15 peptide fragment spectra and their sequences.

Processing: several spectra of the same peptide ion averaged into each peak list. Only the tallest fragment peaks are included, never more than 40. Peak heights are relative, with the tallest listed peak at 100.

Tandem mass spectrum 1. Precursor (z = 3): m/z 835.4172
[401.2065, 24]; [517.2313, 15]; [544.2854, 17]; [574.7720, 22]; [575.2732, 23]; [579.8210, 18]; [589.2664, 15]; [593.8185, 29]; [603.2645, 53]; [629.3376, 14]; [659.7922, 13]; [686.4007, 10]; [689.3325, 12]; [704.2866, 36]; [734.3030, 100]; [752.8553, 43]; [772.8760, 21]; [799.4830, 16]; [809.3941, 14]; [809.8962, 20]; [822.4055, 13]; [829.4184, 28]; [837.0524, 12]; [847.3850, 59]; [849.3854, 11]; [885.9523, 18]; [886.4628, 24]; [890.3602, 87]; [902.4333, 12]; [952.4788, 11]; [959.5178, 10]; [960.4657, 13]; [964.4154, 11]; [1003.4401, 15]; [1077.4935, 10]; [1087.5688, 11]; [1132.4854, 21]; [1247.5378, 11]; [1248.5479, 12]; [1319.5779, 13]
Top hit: KLTTLELC(cam)QVAGDDLLMSDPER
Match probability: 99%
Mods: carbamidomethylation on C8 | Intensity explained: 53%
Assigned peaks: {"401.2065": "y_3", "544.2854": "b_9^2", "593.8185": "b_10^2", "603.2645": "y_5", "629.3376": "b_11^2", "659.7922": "y_12^2", "686.4007": "b_6", "734.3030": "y_6", "772.8760": "b_14^2", "799.4830": "b_7", "829.4184": "b_15^2", "847.3850": "y_7", "885.9523": "b_16^2", "886.4628": "b_16^2+i", "959.5178": "b_8", "960.4657": "y_8", "1087.5688": "b_9", "1247.5378": "y_11", "1248.5479": "y_11+i"}

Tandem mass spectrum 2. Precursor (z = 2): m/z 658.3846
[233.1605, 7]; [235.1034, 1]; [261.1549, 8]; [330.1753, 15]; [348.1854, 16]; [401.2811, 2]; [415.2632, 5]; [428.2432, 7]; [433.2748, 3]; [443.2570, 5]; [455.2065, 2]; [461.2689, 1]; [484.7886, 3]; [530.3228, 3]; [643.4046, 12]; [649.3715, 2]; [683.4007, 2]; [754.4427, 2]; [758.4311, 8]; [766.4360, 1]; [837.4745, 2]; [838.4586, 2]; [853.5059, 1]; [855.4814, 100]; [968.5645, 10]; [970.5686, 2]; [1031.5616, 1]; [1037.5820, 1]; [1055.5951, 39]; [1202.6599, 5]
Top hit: IFSLPDLELIR
Match probability: 99%
Mods: none | Intensity explained: 95%
Assigned peaks: {"233.1605": "a_2", "235.1034": "int FS", "261.1549": "b_2", "330.1753": "b_3-H2O", "348.1854": "b_3", "401.2811": "y_3", "428.2432": "y_7^2", "433.2748": "a_4", "443.2570": "b_4-H2O", "455.2065": "int PDLE", "461.2689": "b_4", "484.7886": "y_8^2", "530.3228": "y_4", "643.4046": "y_5", "649.3715": "prec-H2O^2", "758.4311": "y_6", "837.4745": "y_7-H2O", "838.4586": "y_7-NH3", "855.4814": "y_7", "968.5645": "y_8", "1037.5820": "y_9-H2O", "1055.5951": "y_9", "1202.6599": "y_10"}

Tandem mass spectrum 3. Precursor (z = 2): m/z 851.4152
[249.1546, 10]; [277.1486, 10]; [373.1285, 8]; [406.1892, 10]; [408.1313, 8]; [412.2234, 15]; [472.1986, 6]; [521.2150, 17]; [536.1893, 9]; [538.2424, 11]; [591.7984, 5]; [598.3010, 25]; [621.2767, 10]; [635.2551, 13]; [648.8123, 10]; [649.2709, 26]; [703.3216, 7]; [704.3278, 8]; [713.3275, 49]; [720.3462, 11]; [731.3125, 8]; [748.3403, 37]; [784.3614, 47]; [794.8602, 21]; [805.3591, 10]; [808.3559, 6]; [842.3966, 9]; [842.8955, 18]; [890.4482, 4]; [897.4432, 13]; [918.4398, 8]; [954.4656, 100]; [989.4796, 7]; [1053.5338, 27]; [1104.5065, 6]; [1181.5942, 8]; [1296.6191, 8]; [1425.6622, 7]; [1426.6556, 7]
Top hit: IYEDQVGLADWHQK
Match probability: 99%
Mods: none | Intensity explained: 93%
Assigned peaks: {"249.1546": "a_2", "277.1486": "b_2", "373.1285": "int EDQ", "406.1892": "b_3", "408.1313": "int YED", "412.2234": "y_3", "472.1986": "int EDQV", "521.2150": "b_4", "536.1893": "int YEDQ", "598.3010": "y_4", "621.2767": "a_5", "648.8123": "y_11^2", "649.2709": "b_5", "704.3278": "y_12-H2O^2", "713.3275": "y_5", "720.3462": "a_6", "731.3125": "b_6-NH3", "748.3403": "b_6", "784.3614": "y_6", "794.8602": "y_13^2", "805.3591": "b_7", "842.3966": "prec-H2O^2", "842.8955": "prec-NH3^2", "890.4482": "a_8", "897.4432": "y_7", "918.4398": "b_8", "954.4656": "y_8", "989.4796": "b_9", "1053.5338": "y_9", "1104.5065": "b_10", "1181.5942": "y_10", "1296.6191": "y_11", "1425.6622": "y_12", "1426.6556": "y_12+i"}

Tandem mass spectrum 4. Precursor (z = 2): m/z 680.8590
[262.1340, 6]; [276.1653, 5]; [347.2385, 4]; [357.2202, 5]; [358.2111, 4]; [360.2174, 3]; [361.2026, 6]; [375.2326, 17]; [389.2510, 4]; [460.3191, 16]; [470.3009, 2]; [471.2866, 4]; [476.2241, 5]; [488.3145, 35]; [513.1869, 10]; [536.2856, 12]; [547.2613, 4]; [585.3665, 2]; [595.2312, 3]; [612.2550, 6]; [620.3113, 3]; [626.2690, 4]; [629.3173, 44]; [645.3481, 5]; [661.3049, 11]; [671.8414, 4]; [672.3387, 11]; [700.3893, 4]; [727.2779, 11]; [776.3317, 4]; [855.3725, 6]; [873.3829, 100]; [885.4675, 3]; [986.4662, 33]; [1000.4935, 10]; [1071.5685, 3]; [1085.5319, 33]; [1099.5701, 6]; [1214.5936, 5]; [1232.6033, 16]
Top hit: KFVLPDNADVDK
Match probability: 99%
Mods: none | Intensity explained: 82%
Assigned peaks: {"262.1340": "y_2", "276.1653": "b_2", "347.2385": "a_3", "357.2202": "b_3-H2O", "358.2111": "b_3-NH3", "360.2174": "int FVL", "361.2026": "y_3", "375.2326": "b_3", "460.3191": "a_4", "470.3009": "b_4-H2O", "471.2866": "b_4-NH3", "476.2241": "y_4", "488.3145": "b_4", "513.1869": "int PDNAD", "547.2613": "y_5", "585.3665": "b_5", "612.2550": "int PDNADV", "661.3049": "y_6", "671.8414": "prec-H2O^2", "672.3387": "prec-NH3^2", "700.3893": "b_6", "776.3317": "y_7", "855.3725": "y_8-H2O", "873.3829": "y_8", "885.4675": "b_8", "986.4662": "y_9", "1000.4935": "b_9", "1071.5685": "a_10", "1085.5319": "y_10", "1099.5701": "b_10", "1214.5936": "b_11", "1232.6033": "y_11"}

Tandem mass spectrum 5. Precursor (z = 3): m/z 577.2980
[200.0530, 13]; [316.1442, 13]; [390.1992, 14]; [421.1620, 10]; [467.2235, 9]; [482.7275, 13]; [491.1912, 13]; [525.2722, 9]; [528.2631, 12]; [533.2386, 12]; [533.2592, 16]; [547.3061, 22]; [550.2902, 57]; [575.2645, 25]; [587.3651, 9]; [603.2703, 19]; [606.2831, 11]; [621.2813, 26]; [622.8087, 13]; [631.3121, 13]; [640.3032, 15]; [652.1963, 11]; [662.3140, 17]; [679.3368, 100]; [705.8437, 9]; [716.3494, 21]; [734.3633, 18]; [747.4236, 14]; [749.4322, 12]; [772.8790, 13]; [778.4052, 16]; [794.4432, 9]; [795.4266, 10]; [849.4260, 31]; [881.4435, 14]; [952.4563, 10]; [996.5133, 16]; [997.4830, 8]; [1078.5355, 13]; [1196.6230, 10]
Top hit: ITGFDSLFAVEAGQFK
Match probability: 90%
Mods: none | Intensity explained: 57%
Assigned peaks: {"316.1442": "int DSL", "421.1620": "int TGFD", "533.2592": "y_5-NH3", "550.2902": "y_5", "603.2703": "b_6-H2O", "621.2813": "b_6", "662.3140": "y_6-NH3", "679.3368": "y_6", "716.3494": "b_7-H2O", "734.3633": "b_7", "778.4052": "y_7", "849.4260": "y_8", "881.4435": "b_8", "952.4563": "b_9", "996.5133": "y_9", "1196.6230": "y_11"}

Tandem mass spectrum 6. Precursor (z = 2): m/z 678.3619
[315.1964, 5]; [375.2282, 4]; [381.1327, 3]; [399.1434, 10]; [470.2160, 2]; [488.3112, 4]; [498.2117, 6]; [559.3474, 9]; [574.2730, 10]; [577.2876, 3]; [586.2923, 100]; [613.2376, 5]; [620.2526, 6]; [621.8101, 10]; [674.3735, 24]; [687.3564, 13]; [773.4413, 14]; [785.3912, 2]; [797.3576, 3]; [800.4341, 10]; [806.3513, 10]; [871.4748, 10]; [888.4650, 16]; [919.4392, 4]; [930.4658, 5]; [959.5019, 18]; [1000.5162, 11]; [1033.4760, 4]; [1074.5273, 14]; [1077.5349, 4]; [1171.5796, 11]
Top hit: LAPDADVDAIISR
Match probability: 99%
Mods: none | Intensity explained: 72%
Assigned peaks: {"375.2282": "y_3", "399.1434": "int PDAD", "488.3112": "y_4", "498.2117": "int PDADV", "559.3474": "y_5", "577.2876": "y_11-H2O^2", "586.2923": "y_11^2", "613.2376": "int PDADVD", "621.8101": "y_12^2", "674.3735": "y_6", "773.4413": "y_7", "797.3576": "b_8", "888.4650": "y_8", "959.5019": "y_9", "1074.5273": "y_10", "1171.5796": "y_11"}

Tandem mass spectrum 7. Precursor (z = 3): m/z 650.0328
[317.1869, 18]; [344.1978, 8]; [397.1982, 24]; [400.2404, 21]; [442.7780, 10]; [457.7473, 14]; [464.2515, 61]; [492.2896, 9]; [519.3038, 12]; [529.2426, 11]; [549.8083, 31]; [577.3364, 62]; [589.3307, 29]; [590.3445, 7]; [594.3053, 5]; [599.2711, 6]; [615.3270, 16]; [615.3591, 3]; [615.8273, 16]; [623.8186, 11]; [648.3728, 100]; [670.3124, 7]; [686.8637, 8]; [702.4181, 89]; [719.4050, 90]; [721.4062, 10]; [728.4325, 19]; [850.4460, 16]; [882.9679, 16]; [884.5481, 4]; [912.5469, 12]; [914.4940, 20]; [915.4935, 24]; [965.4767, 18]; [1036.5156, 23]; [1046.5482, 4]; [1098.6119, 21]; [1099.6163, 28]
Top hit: LAPGHLIPIADMAALFAAR
Match probability: 99%
Mods: none | Intensity explained: 81%
Assigned peaks: {"317.1869": "y_3", "397.1982": "int PIAD", "400.2404": "b_8^2", "464.2515": "y_4", "492.2896": "b_10^2", "549.8083": "b_11^2", "577.3364": "y_5", "589.3307": "b_6", "590.3445": "b_6+i", "599.2711": "int PIADMA", "615.3270": "b_12^2", "615.8273": "b_12^2+i", "623.8186": "y_12^2", "648.3728": "y_6", "702.4181": "b_7", "719.4050": "y_7", "850.4460": "y_8", "884.5481": "a_9", "912.5469": "b_9", "965.4767": "y_9", "1036.5156": "y_10", "1098.6119": "b_11", "1099.6163": "b_11+i"}

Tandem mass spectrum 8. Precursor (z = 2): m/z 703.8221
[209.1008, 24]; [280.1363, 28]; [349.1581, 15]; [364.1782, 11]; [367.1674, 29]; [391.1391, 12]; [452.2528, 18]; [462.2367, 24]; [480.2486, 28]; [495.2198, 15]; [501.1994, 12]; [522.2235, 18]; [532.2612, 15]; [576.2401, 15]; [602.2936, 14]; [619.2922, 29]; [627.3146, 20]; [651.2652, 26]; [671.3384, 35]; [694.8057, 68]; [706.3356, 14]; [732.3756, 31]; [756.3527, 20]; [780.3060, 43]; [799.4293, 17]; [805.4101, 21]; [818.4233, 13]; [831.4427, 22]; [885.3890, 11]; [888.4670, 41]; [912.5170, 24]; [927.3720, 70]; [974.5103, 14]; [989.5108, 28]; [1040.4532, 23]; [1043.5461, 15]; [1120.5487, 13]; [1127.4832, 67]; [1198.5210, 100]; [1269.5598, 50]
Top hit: HAASLFEESMER
Match probability: 99%
Mods: none | Intensity explained: 62%
Assigned peaks: {"209.1008": "b_2", "280.1363": "b_3", "349.1581": "b_4-H2O", "367.1674": "b_4", "452.2528": "a_5", "462.2367": "b_5-H2O", "480.2486": "b_5", "522.2235": "y_4", "627.3146": "b_6", "651.2652": "y_5", "694.8057": "prec-H2O^2", "756.3527": "b_7", "780.3060": "y_6", "885.3890": "b_8", "927.3720": "y_7", "1040.4532": "y_8", "1127.4832": "y_9", "1198.5210": "y_10", "1269.5598": "y_11"}

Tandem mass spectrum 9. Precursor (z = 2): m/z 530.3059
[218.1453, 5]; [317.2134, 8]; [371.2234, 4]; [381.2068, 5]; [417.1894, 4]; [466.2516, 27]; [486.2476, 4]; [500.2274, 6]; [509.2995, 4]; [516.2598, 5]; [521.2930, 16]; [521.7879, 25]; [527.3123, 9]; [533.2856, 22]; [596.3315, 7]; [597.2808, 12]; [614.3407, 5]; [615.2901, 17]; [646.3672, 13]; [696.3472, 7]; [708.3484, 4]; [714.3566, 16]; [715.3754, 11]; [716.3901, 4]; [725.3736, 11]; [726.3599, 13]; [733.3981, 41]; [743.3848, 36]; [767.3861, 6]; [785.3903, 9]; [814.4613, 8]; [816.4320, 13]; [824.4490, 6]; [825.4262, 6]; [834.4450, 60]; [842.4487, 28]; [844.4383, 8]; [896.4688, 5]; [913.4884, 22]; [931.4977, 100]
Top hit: KPTSISEVAK
Match probability: 99%
Mods: none | Intensity explained: 83%
Assigned peaks: {"218.1453": "y_2", "317.2134": "y_3", "417.1894": "int SISE", "466.2516": "y_9^2", "486.2476": "int PTSIS", "509.2995": "b_5-H2O", "516.2598": "y_5-NH3", "521.2930": "prec-H2O^2", "521.7879": "prec-NH3^2", "527.3123": "b_5", "533.2856": "y_5", "596.3315": "b_6-H2O", "614.3407": "b_6", "615.2901": "int PTSISE", "646.3672": "y_6", "725.3736": "b_7-H2O", "726.3599": "b_7-NH3", "733.3981": "y_7", "743.3848": "b_7", "814.4613": "a_8", "816.4320": "y_8-H2O", "825.4262": "b_8-NH3", "834.4450": "y_8", "842.4487": "b_8", "913.4884": "b_9", "931.4977": "y_9"}

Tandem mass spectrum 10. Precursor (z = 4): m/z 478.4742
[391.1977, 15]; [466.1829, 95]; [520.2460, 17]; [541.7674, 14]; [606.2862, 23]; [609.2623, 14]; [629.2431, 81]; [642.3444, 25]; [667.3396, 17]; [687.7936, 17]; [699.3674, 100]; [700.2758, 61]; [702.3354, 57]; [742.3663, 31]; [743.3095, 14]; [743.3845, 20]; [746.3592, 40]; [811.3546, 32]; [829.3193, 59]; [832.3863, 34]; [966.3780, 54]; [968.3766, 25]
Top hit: HIASQSAHLHEAYC(cam)MR
Match probability: 90%
Mods: carbamidomethylation on C14 | Intensity explained: 57%
Assigned peaks: {"391.1977": "b_4-H2O", "466.1829": "y_3", "520.2460": "b_5-NH3", "541.7674": "b_10^2", "606.2862": "b_11^2", "629.2431": "y_4", "687.7936": "y_11^2", "700.2758": "y_5", "743.3095": "y_12-NH3^2", "829.3193": "y_6", "832.3863": "b_8", "966.3780": "y_7"}

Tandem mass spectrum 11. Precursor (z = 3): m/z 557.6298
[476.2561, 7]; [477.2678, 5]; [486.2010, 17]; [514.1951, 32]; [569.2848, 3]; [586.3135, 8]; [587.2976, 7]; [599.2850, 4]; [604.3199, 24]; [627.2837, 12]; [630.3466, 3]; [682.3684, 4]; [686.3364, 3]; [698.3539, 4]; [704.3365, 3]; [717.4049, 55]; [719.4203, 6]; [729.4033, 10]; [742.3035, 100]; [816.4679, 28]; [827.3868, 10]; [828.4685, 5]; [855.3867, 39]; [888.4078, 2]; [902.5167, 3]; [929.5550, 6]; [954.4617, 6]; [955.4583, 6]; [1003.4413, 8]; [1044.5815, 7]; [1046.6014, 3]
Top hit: HGGDFLDLVIQEVTK
Match probability: 99%
Mods: none | Intensity explained: 85%
Assigned peaks: {"476.2561": "y_4", "486.2010": "a_5", "514.1951": "b_5", "586.3135": "y_5-H2O", "587.2976": "y_5-NH3", "599.2850": "a_6", "604.3199": "y_5", "627.2837": "b_6", "717.4049": "y_6", "742.3035": "b_7", "816.4679": "y_7", "827.3868": "a_8", "855.3867": "b_8", "929.5550": "y_8", "954.4617": "b_9", "955.4583": "b_9+i", "1044.5815": "y_9"}

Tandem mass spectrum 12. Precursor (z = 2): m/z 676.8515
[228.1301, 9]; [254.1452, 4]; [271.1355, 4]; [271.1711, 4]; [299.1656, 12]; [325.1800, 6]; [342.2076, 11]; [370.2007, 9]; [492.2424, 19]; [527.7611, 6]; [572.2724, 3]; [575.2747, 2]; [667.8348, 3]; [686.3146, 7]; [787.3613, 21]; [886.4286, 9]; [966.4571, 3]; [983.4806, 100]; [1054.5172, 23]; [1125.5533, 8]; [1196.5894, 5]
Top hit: GVAAAPVTNYYAR
Match probability: 99%
Mods: none | Intensity explained: 95%
Assigned peaks: {"228.1301": "b_3", "271.1711": "a_4", "299.1656": "b_4", "342.2076": "a_5", "370.2007": "b_5", "492.2424": "y_8^2", "527.7611": "y_9^2", "572.2724": "y_4", "575.2747": "int PVTNY", "667.8348": "prec-H2O^2", "686.3146": "y_5", "787.3613": "y_6", "886.4286": "y_7", "966.4571": "y_8-NH3", "983.4806": "y_8", "1054.5172": "y_9", "1125.5533": "y_10", "1196.5894": "y_11"}

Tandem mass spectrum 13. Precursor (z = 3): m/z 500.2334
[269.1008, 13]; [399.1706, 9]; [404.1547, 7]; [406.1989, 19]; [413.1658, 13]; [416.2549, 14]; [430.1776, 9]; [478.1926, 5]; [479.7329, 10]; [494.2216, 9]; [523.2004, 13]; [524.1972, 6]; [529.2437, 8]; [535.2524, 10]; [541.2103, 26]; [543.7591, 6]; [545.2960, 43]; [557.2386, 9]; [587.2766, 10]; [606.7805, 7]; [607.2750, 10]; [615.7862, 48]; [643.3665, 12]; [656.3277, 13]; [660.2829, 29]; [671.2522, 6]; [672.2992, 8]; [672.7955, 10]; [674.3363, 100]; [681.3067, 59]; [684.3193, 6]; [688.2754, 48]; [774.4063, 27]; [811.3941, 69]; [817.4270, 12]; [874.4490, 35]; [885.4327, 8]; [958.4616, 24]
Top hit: HMGSQFHEELQR
Match probability: 99%
Mods: none | Intensity explained: 80%
Assigned peaks: {"269.1008": "b_2", "404.1547": "int MGSQ", "406.1989": "y_6^2", "416.2549": "y_3", "479.7329": "y_7^2", "494.2216": "prec-H2O^3", "523.2004": "b_5-H2O", "524.1972": "b_5-H2O+i", "535.2524": "y_8-NH3^2", "541.2103": "b_5", "543.7591": "y_8^2", "545.2960": "y_4", "587.2766": "y_9^2", "606.7805": "y_10-H2O^2", "607.2750": "y_10-NH3^2", "615.7862": "y_10^2", "656.3277": "y_5-H2O", "660.2829": "a_6", "671.2522": "b_6-NH3", "672.2992": "y_11-H2O^2", "672.7955": "y_11-NH3^2", "674.3363": "y_5", "681.3067": "y_11^2", "688.2754": "b_6", "811.3941": "y_6", "958.4616": "y_7"}

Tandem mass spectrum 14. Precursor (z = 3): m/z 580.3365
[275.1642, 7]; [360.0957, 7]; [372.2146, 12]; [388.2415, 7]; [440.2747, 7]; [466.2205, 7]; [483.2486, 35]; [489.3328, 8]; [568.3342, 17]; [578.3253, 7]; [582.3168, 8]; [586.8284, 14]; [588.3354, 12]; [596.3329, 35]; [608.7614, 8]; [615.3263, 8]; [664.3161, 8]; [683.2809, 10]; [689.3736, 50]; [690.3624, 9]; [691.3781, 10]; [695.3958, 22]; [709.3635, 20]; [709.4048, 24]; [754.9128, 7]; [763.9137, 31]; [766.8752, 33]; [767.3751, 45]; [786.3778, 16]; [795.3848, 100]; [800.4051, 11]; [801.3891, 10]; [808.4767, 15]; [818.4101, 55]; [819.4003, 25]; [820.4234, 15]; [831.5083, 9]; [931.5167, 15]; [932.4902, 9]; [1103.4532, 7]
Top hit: IVPSIGQLLETAEIQK
Match probability: 99%
Mods: none | Intensity explained: 48%
Assigned peaks: {"275.1642": "y_2", "388.2415": "y_3", "483.2486": "int PSIGQ", "586.8284": "y_10^2", "588.3354": "y_5", "596.3329": "int PSIGQL", "615.3263": "y_11^2", "689.3736": "y_6", "695.3958": "b_7", "754.9128": "y_14-H2O^2", "763.9137": "y_14^2", "800.4051": "y_7-H2O", "801.3891": "y_7-NH3", "808.4767": "b_8", "818.4101": "y_7", "819.4003": "y_7+i", "931.5167": "y_8"}

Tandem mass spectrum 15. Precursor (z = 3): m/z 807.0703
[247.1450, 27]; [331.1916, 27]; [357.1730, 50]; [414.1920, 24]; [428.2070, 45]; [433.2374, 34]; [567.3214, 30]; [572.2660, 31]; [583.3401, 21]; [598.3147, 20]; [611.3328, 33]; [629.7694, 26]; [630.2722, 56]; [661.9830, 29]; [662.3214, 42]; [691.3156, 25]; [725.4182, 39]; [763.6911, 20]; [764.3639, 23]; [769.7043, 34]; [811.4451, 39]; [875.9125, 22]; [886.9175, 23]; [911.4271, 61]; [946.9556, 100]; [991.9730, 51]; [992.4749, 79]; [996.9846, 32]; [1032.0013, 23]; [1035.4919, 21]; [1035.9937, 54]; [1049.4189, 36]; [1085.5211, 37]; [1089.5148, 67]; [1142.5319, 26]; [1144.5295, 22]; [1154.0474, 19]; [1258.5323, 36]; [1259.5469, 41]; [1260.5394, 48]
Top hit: IQDAVAAYFNAISMEVEHVPSK
Match probability: 90%
Mods: none | Intensity explained: 39%
Assigned peaks: {"331.1916": "y_3", "357.1730": "b_3", "414.1920": "int QDAV", "428.2070": "b_4", "567.3214": "y_5", "598.3147": "b_6", "875.9125": "y_15^2", "911.4271": "y_16^2", "946.9556": "y_17^2", "1032.0013": "y_19^2", "1035.9937": "b_19-H2O^2", "1089.5148": "y_20^2", "1142.5319": "y_10", "1144.5295": "y_21-H2O^2"}

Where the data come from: Taxonomy: Zea mays. Fragmentation method: CID.